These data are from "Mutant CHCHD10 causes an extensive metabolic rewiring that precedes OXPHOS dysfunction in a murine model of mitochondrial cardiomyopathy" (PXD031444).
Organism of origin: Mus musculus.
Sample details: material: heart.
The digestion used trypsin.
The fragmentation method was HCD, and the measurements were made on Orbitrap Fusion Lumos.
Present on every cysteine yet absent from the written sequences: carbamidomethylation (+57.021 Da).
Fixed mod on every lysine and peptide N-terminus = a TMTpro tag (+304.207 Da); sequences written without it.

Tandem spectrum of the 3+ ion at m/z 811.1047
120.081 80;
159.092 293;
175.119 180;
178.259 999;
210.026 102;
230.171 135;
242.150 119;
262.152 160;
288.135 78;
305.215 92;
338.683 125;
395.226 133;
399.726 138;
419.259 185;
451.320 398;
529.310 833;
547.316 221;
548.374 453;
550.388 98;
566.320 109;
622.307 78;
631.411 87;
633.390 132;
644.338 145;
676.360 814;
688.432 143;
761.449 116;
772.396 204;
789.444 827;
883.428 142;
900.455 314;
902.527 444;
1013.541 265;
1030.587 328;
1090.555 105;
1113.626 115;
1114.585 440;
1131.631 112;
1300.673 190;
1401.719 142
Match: NQEILQTWTIQQDGPISR
Estimated probability: 0.99
Lower-ranked matches: -
Elemental formula: C100[13C]7H172N28[15N]2O34
Theoretical neutral mass: 2430.2828 Da
Mass error: +3.9 ppm
Intensity explained: 67%
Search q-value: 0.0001
Protein match: KICSTOR complex protein kaptin (Kptn, Q8VCX6)
Position in protein: 234-251
Organism: Mus musculus
Precursor neutral mass: 2430.292 Da
Residues the ladder does not order: G14-I16
Ion assignments: 159.092 Imm-W | 175.119 y1 | 242.150 LQ internal | 262.152 y2 | 288.135 TW internal | 305.215 intact tag | 419.259 b1 | 529.310 y5 | 547.316 b2 | 644.338 y6 | 676.360 b3 | 761.449 a4 | 772.396 y7 | 789.444 b4 | 883.428 y8-NH3 | 900.455 y8 | 902.527 b5 | 1013.541 y9 | 1030.587 b6 | 1113.626 b7-H2O | 1114.585 y10 | 1131.631 b7 | 1300.673 y11 | 1401.719 y12